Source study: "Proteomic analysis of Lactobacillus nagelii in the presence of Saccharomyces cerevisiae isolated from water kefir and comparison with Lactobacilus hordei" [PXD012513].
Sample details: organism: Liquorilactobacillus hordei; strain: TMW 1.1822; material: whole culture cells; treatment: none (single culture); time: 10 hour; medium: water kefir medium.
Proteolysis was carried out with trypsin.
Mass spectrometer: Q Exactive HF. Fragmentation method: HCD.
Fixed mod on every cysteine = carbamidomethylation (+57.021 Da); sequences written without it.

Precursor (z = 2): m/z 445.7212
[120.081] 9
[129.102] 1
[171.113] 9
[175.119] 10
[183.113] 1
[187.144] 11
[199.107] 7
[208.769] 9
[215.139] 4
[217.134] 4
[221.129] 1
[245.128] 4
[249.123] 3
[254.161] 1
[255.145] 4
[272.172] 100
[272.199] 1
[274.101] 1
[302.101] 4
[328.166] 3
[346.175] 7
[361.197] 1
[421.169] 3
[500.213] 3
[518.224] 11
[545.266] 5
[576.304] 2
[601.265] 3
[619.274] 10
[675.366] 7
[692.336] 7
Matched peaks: [(175.119, "y(1) +R"), (272.172, "y(2) +P"), (545.266, "y(5) +TGD"), (692.336, "y(6) +F"), (199.107, "b(2) +TP"), (346.175, "b(3) +F"), (619.274, "b(6) +TGD"), (254.161, "y(2)-H2O"), (255.145, "y(2)-NH3"), (328.166, "b(3)-H2O"), (601.265, "b(6)-H2O"), (171.113, "a(2)"), (217.134, "internal PF-CO"), (221.129, "internal FT-CO"), (245.128, "internal PF"), (249.123, "internal FT"), (274.101, "internal TGD"), (421.169, "internal FTGD"), (518.224, "internal PFTGD"), (120.081, "imm(F)")]
Best candidate: TPFTGDPR
Certainty: 0.98
Mods: none
Intensity explained: 82%
Source protein: Glutamine synthetase (BSQ49_07685, A0A3Q8CEV0)
Neutral mass: 889.428 Da